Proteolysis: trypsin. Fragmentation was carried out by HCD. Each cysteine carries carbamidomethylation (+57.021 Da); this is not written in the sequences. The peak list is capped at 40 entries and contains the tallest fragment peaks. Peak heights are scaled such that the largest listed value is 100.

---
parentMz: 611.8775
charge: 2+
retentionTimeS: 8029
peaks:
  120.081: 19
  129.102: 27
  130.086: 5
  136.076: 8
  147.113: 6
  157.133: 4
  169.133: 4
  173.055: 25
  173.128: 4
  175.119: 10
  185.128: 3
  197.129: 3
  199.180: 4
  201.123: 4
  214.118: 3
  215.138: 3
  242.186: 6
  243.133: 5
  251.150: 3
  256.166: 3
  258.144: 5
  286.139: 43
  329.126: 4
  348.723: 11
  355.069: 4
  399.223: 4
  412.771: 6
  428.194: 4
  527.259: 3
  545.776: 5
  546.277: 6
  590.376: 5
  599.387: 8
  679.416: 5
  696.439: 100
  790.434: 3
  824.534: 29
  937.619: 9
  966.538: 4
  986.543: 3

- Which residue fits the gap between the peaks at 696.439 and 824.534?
  Peak-to-peak difference 128.095; matches lysine (K), residue mass 128.095.

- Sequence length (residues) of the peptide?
  Peptide length = 10 residues.

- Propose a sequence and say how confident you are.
  1) [Carbamyl]-ELIKPPTILR (almost certain)

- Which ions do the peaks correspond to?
  173.055 b(1); 175.119 y(1); 197.129 internal TI-H2O; 215.138 internal TI; 242.186 internal IK; 258.144 a(2); 286.139 b(2); 348.723 y(6) 2+; 399.223 b(3); 412.771 y(7) 2+; 599.387 y(5); 679.416 y(6)-NH3; 696.439 y(6); 824.534 y(7); 937.619 y(8)

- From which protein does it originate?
  AP-3 complex subunit mu-1 (AP3M1, Q9Y2T2), residues 132 to 141; it is shared, with other genes numbering 1.

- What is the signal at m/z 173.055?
  The signal at m/z 173.055 is annotated b(1): the first residue (E), charge 1+.